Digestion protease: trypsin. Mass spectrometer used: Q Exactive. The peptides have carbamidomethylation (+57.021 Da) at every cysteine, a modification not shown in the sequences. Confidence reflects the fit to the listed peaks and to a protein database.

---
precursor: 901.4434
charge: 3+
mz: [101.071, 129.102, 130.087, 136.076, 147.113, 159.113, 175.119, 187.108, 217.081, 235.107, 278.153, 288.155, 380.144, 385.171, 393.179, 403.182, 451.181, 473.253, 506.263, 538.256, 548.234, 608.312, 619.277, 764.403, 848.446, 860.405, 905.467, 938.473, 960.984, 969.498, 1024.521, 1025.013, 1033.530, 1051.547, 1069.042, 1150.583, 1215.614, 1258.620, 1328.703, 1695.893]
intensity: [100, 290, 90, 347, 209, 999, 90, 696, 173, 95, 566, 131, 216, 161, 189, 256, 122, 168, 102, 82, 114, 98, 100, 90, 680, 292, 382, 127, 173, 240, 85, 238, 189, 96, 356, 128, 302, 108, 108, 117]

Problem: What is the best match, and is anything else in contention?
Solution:
1. SVTDYAQQNPAAQLPARQQEIDMK (confidence 99%)

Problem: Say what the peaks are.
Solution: 101.071: immonium Q, 129.102: y1-H2O+, 130.087: y1-NH3+, 136.076: immonium Y, 147.113: y1+, 159.113: a2+, 187.108: b2+, 217.081: TD internal, 235.107: YA internal, 278.153: y2+, 288.155: b3+, 380.144: TDY internal, 385.171: b4-H2O+, 393.179: y3+, 403.182: b4+, 451.181: TDYA internal, 506.263: y4+, 548.234: b5-H2O+, 608.312: y10++, 619.277: b6-H2O+, 764.403: y13++, 848.446: y15++, 905.467: y16++, 960.984: y17-NH3++, 969.498: y17++, 1024.521: y18-H2O++, 1025.013: y18-NH3++, 1033.530: y18++, 1069.042: y19++, 1150.583: y20++, 1215.614: y10+, 1258.620: y22++, 1328.703: y11+, 1695.893: y15+

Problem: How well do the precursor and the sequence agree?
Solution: The calculated m/z is 901.4449, so the error is -1.7 ppm.

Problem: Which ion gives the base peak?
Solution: The ion observed at m/z 159.113 is a2+. It represents the first 2 residues (SV), charge 1+, minus CO.

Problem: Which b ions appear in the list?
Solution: b2, b3 and b4.

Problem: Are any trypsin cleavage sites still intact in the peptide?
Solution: 1, on the C-terminal side of R17.